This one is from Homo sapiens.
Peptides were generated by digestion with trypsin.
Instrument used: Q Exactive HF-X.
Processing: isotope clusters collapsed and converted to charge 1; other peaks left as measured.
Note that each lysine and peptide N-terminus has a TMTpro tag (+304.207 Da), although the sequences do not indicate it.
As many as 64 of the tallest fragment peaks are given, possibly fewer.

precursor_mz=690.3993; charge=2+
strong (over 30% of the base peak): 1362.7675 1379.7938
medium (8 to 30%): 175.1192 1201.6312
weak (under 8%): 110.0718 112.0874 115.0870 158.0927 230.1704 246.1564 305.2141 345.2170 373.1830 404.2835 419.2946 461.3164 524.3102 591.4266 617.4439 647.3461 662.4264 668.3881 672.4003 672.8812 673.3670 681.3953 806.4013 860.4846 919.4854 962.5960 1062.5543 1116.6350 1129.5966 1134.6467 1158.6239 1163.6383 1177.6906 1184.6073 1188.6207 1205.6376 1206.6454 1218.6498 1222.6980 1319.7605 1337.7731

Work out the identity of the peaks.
[(175.1192, "y1 +R"), (246.1564, "y2 +A"), (806.4013, "y8"), (919.4854, "y9 +L"), (461.3164, "b1 +R"), (524.3102, "b7^2"), (1134.6467, "b8 +S"), (158.0927, "y1-17"), (373.1830, "y4-17"), (673.3670, "y7-18"), (672.4003, "b3-17"), (860.4846, "b5-17"), (1116.6350, "b8-18"), (681.3953, "parent-18^2"), (1379.7938, "parent"), (112.0874, "imm(R-17)"), (305.2141, "whole tag")]

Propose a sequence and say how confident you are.
RLDTSLGSAR (99%)